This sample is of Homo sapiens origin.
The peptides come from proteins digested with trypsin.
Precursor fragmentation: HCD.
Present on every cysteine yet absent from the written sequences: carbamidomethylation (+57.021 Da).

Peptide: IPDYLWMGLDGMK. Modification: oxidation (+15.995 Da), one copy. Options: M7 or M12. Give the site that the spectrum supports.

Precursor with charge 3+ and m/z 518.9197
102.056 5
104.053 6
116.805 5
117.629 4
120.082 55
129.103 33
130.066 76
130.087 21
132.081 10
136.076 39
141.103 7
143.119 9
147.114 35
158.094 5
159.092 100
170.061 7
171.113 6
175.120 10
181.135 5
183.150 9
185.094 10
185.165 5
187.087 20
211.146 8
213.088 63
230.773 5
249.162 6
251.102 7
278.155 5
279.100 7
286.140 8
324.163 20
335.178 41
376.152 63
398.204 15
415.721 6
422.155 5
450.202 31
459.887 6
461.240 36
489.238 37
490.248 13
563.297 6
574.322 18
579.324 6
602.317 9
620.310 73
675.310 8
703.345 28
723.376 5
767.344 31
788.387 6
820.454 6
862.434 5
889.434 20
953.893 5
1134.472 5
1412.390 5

M7, not M12, is consistent with y3+ at 335.178, y4+ at 450.202 and y6+ at 620.310. The site is M7, and the peptide is written IPDYLWM(+15.99)GLDGMK.

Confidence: 99%
Marked peaks: [(159.092, "W immonium"), (620.310, "y6+"), (376.152, "int PDY"), (213.088, "int PD"), (335.178, "y3+"), (136.076, "Y immonium"), (489.238, "b4+"), (461.240, "a4+"), (147.114, "y1+"), (129.103, "y1-H2O+"), (767.344, "y7+"), (450.202, "y4+"), (703.345, "y7-CH4SO+"), (130.087, "y1-NH3+"), (889.434, "y8-CH4SO+"), (185.094, "int PD-CO"), (143.119, "int GL-CO"), (183.150, "a2+"), (602.317, "b5+"), (211.146, "b2+"), (286.140, "int GLD"), (251.102, "int DY-CO"), (279.100, "int DY"), (171.113, "int GL"), (104.053, "M immonium"), (278.155, "y2+")]